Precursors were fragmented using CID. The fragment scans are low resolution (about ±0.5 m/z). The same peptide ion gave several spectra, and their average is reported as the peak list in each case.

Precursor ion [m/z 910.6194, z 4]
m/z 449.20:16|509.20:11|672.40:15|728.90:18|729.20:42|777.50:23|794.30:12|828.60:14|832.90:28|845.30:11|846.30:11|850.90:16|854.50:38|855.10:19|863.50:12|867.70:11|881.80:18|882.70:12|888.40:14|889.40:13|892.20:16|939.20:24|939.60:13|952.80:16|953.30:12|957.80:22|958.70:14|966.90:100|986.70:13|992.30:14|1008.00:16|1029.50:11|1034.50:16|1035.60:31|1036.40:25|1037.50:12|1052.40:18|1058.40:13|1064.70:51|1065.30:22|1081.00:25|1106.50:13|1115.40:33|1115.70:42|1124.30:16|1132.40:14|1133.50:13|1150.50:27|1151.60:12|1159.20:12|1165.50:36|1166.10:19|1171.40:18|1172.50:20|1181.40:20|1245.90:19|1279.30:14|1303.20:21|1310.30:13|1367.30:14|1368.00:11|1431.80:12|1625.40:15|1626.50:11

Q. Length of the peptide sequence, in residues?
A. 31 residues.

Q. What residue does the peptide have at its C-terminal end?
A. Lysine (K)

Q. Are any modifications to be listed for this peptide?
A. Yes, specifically cyclisation to pyroglutamate on Q1.

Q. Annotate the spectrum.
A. {"1150.50": "y9", "854.50": "y14(2+)", "939.60": "y16(2+) +GL", "1008.00": "y17(2+) +H", "1165.50": "y20(2+) +EEG", "1064.70": "y27(3+)", "449.20": "b4", "794.30": "b7 +SEE", "1052.40": "b9 +EE", "1181.40": "b10 +E", "881.80": "b15(2+)", "966.90": "b17(2+) +GL", "1081.00": "b19(2+) +PM", "1303.20": "b23(2+)", "888.40": "y7-H2O", "1115.70": "b20-H2O(2+)", "777.50": "y6 or y20(3+)", "1035.60": "y8 or y26(3+)", "1151.60": "y9+i"}

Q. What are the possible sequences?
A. Q[Gln->pyro-Glu]EAHSEEEEEEEEGHGLPMSLEDEEEEEKDK
ID confidence: 0.99

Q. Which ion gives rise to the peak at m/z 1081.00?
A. At m/z 1081.00: b19(2+), corresponding to the first 19 residues (QEAHSEEEEEEEEGHGLPM), charge 2+.

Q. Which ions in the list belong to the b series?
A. b4, b7, b9, b10, b15, b17, b19 and b23.

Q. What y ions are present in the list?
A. y9, y14, y16, y17, y20 and y27.